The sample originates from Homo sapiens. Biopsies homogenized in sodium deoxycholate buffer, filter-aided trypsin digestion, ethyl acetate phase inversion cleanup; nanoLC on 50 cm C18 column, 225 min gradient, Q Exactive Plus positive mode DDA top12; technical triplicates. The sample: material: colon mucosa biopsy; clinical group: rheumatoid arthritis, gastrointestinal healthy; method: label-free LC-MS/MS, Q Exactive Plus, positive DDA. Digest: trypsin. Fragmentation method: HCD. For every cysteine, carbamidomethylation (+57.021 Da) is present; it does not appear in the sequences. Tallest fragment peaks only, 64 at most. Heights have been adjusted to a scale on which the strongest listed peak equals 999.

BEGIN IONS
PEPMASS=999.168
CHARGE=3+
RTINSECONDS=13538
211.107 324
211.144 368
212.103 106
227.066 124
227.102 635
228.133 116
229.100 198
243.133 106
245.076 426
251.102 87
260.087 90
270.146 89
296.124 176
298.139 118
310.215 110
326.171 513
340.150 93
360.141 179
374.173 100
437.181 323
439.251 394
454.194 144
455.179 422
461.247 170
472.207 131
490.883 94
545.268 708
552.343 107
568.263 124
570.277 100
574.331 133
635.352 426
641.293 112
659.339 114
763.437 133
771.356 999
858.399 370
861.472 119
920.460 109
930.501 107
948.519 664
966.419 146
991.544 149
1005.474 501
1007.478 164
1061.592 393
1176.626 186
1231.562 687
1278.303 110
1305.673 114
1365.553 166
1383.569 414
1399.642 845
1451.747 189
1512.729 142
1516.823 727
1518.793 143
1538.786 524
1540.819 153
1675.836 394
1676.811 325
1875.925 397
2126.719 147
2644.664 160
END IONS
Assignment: QVEDLQATFSSIHSFQDLSSSILAQSR selected as M+1
ID confidence: 90%
Modifications: none; Molecular formula: C129H204N36O46; Share of listed intensity explained: 27%; Cleavages seen: 12 of 26; Taxon: Homo sapiens; Order not shown by the fragments: Q1-V2, E3-D4, L5-S10, S11-I12, F15-Q16, S20-I22, A24-R27
Explained peaks: 461.247 is y4, 574.331 is y5, 861.472 is y8, 948.519 is y9, 1061.592 is y10, 1176.626 is y11, 1451.747 is y13, 1538.786 is y14, 1675.836 is y15, 1875.925 is y17, 228.133 is b2, 472.207 is b4, 930.501 is y9-H2O, 211.107 is b2-NH3, 340.150 is b3-NH3, 454.194 is b4-H2O, 455.179 is b4-NH3, 568.263 is b5-NH3